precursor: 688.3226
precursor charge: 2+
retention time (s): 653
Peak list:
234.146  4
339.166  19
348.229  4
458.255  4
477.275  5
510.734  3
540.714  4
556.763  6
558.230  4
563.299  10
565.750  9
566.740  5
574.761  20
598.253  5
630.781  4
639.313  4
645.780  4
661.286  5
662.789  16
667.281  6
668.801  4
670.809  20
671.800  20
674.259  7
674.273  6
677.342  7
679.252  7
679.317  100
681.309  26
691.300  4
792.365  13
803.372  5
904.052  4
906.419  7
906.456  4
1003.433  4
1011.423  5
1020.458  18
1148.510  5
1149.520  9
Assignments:
y(2) 234.146
b(3)-17 339.166
y(4)-18 458.255
y(9)^2+ 510.734
y(5) 563.299
y(10)-18^2+ 565.750
y(10)^2+ 574.761
y(6) 677.342
precursor-18^2+ 679.317
y(7) 792.365
y(8) 906.419
y(9)-17 1003.433
b(9)-18 1011.423
y(9) 1020.458
y(10) 1148.510
Proposed peptides: {"QVQNNDNSEISK": "firm"}
Mods: none
Bonds covered: 7 of 11
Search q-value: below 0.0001
Order taken from the database: Q1-V2, S8-I10, S11-K12

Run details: Organism of origin: Flavobacterium sp. F52. Conditions of this sample: strain: DSM2064 (UW101); material: whole cells; medium: minimal A medium with glucose. Proteins were subjected to digestion with trypsin. Which instrument? Orbitrap Fusion.